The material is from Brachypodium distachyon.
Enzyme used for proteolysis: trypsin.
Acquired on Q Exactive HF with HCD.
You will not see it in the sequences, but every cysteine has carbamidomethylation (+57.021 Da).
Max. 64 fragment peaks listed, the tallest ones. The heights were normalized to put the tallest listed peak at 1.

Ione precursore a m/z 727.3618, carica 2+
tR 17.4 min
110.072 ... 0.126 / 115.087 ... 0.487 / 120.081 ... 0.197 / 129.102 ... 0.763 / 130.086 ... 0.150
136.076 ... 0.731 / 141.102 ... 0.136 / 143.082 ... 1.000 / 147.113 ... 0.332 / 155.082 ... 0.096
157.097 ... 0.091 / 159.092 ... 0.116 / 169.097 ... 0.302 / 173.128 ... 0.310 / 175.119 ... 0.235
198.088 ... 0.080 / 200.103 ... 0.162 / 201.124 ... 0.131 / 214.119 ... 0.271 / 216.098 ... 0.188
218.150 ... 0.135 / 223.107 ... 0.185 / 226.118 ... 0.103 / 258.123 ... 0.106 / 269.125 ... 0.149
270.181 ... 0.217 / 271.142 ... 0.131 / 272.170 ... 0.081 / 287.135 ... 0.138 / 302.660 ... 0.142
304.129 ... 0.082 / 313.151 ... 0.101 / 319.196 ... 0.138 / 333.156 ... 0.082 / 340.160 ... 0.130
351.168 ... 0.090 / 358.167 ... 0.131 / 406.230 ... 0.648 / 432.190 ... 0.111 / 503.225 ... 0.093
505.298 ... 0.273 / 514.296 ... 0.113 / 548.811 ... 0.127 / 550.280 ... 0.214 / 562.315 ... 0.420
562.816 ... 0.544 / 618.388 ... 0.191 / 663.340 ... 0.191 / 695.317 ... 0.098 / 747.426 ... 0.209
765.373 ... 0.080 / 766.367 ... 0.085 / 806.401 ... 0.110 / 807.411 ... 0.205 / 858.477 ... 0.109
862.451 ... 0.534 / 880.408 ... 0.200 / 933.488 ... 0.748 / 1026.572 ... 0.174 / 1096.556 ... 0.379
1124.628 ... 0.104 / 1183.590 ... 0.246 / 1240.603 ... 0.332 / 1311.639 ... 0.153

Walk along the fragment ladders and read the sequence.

The neutral mass is 1452.709 Da for the 2+ precursor at m/z 727.3618.

Here is the y series, read from the C-terminus and starting from water plus a proton (19.018):
y1 147.113: +128.095 = K
y2 218.150: +71.037 = A
y3 319.196: +101.046 = T
y4 406.230: +87.034 = S
y5 505.298: +99.068 = V
y6 618.388: +113.090 = L/I
y7 747.426: +129.038 = E
y8 862.451: +115.025 = D
y9 933.488: +71.037 = A
y10 1096.556: +163.068 = Y
y11 1183.590: +87.034 = S
y12 1240.603: +57.013 = G
y13 1311.639: +71.036 = A
Gap between the last y ion and the whole peptide (MH+): 142.08 = perhaps A + A

b series, read from the N-terminus, starting from a proton (1.007):
b2 143.082: +142.075 = perhaps A + A
b3 214.119: +71.037 = A
b4 271.142: +57.023 = G
b5 358.167: +87.025 = S

These singly charged ions give only part of the sequence: [142.075 Da]AGSYADELVSTAK. L = Leu or Ile.

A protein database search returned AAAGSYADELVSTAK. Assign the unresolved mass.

- AA: calculated 142.074, observed 142.075
Total: 1452.710 Da calculated, 1452.709 Da from the precursor.

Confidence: 0.99
Assigned peaks: 115.087 a2, 129.102 y1-18, 130.086 y1-17, 136.076 imm. Y, 143.082 b2, 147.113 y1, 198.088 int. AGS-18, 200.103 int. AAG, 201.124 y2-17, 214.119 b3, 216.098 int. AGS, 218.150 y2, 271.142 b4, 287.135 int. AAGS, 319.196 y3, 340.160 b5-18, 358.167 b5, 406.230 y4, 503.225 b6-18, 505.298 y5, 618.388 y6, 747.426 y7, 862.451 y8, 933.488 y9, 1096.556 y10, 1183.590 y11, 1240.603 y12, 1311.639 y13